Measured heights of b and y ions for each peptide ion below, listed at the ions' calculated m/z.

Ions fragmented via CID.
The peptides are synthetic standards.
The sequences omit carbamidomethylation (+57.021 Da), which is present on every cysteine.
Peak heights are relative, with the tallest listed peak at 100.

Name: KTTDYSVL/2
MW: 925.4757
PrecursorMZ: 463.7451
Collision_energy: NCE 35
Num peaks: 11
132.102 3 y1
231.170 4 y2
318.202 4 y3
398.198 11 b7^2+
446.225 8 b4
481.266 3 y4
596.293 4 y5
609.288 10 b5
696.320 11 b6
697.340 4 y6
795.388 100 b7

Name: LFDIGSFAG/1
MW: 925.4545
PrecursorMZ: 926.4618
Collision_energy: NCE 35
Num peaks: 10
376.187 3 b3
438.198 2 y5
489.271 3 b4
546.292 4 b5
551.282 9 y6
633.324 12 b6
666.309 9 y7
780.393 76 b7
813.378 2 y8
851.430 100 b8

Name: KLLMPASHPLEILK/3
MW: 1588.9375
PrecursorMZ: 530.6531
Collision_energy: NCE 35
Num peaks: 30
242.186 4 b2
243.659 2 b4^2+
260.197 2 y2
355.270 2 b3
356.734 19 y6^2+
373.281 5 y3
425.263 14 y7^2+
439.749 18 b8^2+
468.779 7 y8^2+
486.311 7 b4
488.276 1 b9^2+
502.324 4 y4
504.298 2 y9^2+
544.818 2 b10^2+
552.824 51 y10^2+
609.339 14 b11^2+
615.408 3 y5
618.344 30 y11^2+
654.401 3 b6
665.881 19 b12^2+
674.886 56 y12^2+
712.460 54 y6
722.423 15 b13^2+
731.429 100 y13^2+
741.433 9 b7
849.519 4 y7
878.492 6 b8
936.551 3 y8
1007.588 1 y9
1104.641 11 y10

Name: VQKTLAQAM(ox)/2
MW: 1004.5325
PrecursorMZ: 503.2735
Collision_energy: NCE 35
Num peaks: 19
166.053 24 y1
228.134 43 b2
229.142 4 b4^2+
237.090 51 y2
356.229 12 b3
365.149 26 y3
385.232 1 b7^2+
420.751 6 b8^2+
436.186 63 y4
453.739 16 y8^2+
457.277 13 b4
549.270 14 y5
570.361 45 b5
641.398 39 b6
650.318 35 y6
769.457 58 b7
778.413 100 y7
840.494 43 b8
906.471 3 y8

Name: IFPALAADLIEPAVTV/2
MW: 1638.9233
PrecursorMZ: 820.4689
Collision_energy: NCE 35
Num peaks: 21
318.202 2 y3
429.250 8 b4
486.292 59 y5
542.334 4 b5
613.371 9 b6
615.335 69 y6
684.408 10 b7
728.419 9 y7
799.435 6 b8
841.503 6 y8
912.519 14 b9
956.530 6 y9
1025.603 100 b10
1027.567 7 y10
1098.604 3 y11
1154.646 95 b11
1211.688 11 y12
1282.725 2 y13
1322.735 10 b13
1421.804 35 b14
1526.846 2 y15

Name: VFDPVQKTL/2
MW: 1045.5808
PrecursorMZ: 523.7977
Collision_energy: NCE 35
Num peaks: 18
233.150 7 y2
247.144 36 b2
343.216 8 y6^2+
361.245 14 y3
362.171 57 b3
400.729 17 y7^2+
407.727 3 b7^2+
458.250 91 b8^2+
474.263 15 y8^2+
489.303 11 y4
558.292 9 b5
588.372 3 y5
685.424 95 y6
686.351 44 b6
800.451 100 y7
814.446 12 b7
915.493 19 b8
947.520 4 y8

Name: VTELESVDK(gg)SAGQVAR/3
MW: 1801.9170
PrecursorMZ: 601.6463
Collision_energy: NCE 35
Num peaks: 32
173.116 3 y3^2+
175.119 2 y1
201.123 12 b2
246.156 8 y2
301.174 2 y6^2+
330.166 7 b3
344.690 5 y7^2+
345.224 13 y3
443.250 11 b4
465.759 20 y8^2+
473.283 17 y4
523.273 28 y9^2+
530.305 94 y5
558.283 10 b9^2+
572.293 26 b5
616.323 43 y11^2+
637.317 16 b11^2+
659.325 8 b6
665.828 3 b12^2+
680.844 57 y12^2+
688.374 24 y7
729.857 12 b13^2+
737.386 44 y13^2+
758.393 13 b7
779.391 5 b14^2+
801.908 100 y14^2+
814.910 3 b15^2+
852.432 47 y15^2+
873.420 5 b8
930.512 2 y8
1045.538 2 y9
1115.558 2 b9

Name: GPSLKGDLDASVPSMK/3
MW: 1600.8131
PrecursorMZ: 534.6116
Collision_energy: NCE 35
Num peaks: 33
155.081 1 b2
231.623 2 y4^2+
242.114 1 b3
281.157 2 y5^2+
324.673 2 y6^2+
355.198 3 b4
360.191 12 y7^2+
365.185 2 y3
384.716 3 b8^2+
417.705 5 y8^2+
442.230 31 b9^2+
462.238 100 y4
474.247 2 y9^2+
477.748 39 b10^2+
483.293 7 b5
521.264 25 b11^2+
560.271 2 y11^2+
561.307 62 y5
570.798 16 b12^2+
619.325 1 b13^2+
624.319 3 y12^2+
648.339 58 y6
655.341 3 b7
662.841 4 b14^2+
680.861 5 y13^2+
719.376 22 y7
724.377 24 y14^2+
728.361 4 b15^2+
768.425 13 b8
834.403 7 y8
883.452 14 b9
954.489 3 b10
1041.521 3 b11

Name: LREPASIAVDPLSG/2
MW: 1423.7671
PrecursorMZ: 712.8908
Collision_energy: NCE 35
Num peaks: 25
270.192 3 b2
276.155 1 y3
373.208 39 y4
399.235 3 b3
469.277 2 b9^2+
488.235 43 y5
496.288 3 b4
526.790 4 b10^2+
567.325 9 b5
575.317 9 b11^2+
587.304 6 y6
631.859 27 b12^2+
654.357 8 b6
658.341 27 y7
675.375 48 b13^2+
767.441 47 b7
771.425 4 y8
838.478 19 b8
858.457 4 y9
937.547 100 b9
1026.547 3 y11
1052.573 94 b10
1149.626 1 b11
1155.589 4 y12
1262.710 4 b12